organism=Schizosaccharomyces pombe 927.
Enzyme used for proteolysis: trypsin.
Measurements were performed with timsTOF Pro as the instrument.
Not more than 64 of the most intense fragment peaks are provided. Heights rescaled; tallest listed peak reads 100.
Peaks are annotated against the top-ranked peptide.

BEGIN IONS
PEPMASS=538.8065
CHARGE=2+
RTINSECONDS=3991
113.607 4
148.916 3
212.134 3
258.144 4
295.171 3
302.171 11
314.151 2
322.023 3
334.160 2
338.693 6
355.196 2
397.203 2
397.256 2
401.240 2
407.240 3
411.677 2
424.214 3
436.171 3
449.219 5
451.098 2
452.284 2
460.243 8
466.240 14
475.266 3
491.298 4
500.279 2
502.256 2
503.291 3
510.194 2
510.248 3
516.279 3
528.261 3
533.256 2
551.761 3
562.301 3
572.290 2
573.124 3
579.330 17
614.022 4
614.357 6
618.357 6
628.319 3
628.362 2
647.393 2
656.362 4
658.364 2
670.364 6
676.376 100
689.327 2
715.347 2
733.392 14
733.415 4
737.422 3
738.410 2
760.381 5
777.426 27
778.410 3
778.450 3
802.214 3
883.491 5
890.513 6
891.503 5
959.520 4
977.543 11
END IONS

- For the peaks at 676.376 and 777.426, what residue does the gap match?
  Gap 101.050: threonine (T), residue mass 101.048.

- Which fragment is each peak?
  258.144 (int(IGS)) | 302.171 (int(SIT)) | 338.693 (y6^2) | 355.196 (int(PIGS)) | 401.240 (b4) | 449.219 (y4-NH3) | 466.240 (y4) | 562.301 (y5-NH3) | 579.330 (y5) | 658.364 (y6-H2O) | 676.376 (y6) | 737.422 (b8-H2O) | 777.426 (y7) | 890.513 (y8) | 977.543 (y9)

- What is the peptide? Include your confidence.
  VSITPIGSFR
Reliability: 99%

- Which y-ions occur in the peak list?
  y4, y5, y6, y7, y8 and y9.

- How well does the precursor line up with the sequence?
  The deviation from the calculated m/z of 538.8086 is -3.8 ppm.

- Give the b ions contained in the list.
  b4.